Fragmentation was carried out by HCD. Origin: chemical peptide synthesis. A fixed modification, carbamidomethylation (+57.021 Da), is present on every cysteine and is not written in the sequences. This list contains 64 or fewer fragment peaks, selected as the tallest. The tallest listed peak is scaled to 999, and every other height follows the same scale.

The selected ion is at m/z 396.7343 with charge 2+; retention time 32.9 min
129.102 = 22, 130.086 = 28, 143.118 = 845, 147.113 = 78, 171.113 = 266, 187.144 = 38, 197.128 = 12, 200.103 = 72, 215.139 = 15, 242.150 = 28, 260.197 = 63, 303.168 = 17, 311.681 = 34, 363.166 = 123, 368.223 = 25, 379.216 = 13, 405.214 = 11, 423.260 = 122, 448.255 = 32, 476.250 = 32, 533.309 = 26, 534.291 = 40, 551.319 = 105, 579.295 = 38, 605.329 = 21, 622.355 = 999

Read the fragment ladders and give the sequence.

Precursor m/z 396.7343, charge 2+, neutral mass 791.454 Da.

y series, read from the C-terminus, beginning at water plus a proton (19.018):
y1 147.113: +128.095 = K
y2 260.197: +113.084 = L/I
y3 423.260: +163.063 = Y
y4 551.319: +128.059 = Q
y5 622.355: +71.036 = A
From the final y ion to the full peptide (MH+): 170.11 = tentatively A + V, or G + L/I, order unknown

b ions in order from the N-terminus, measured from a proton (1.007):
b2 171.113: +170.106 = tentatively A + V, or G + L/I, order unknown
b3 242.150: +71.037 = A

Combined: [170.106]AQYLK. These steps give only the mass of each gap. L is written for L/I.

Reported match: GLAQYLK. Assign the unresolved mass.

Gap 170.106 -> GL (170.106)
Peptide mass: 791.454 Da (calculated).

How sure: 99%
Ion assignments: y_1-H2O (129.102); y_1-NH3 (130.086); a_2 (143.118); y_1 (147.113); b_2 (171.113); internal AQ (200.103); b_3 (242.150); y_2 (260.197); y_5-NH3 2+ (303.168); y_5 2+ (311.681); internal AQY (363.166); y_6 2+ (368.223); internal QYL (405.214); y_3 (423.260); internal LAQY (476.250); y_4-H2O (533.309); y_4-NH3 (534.291); y_4 (551.319); y_5-NH3 (605.329); y_5 (622.355)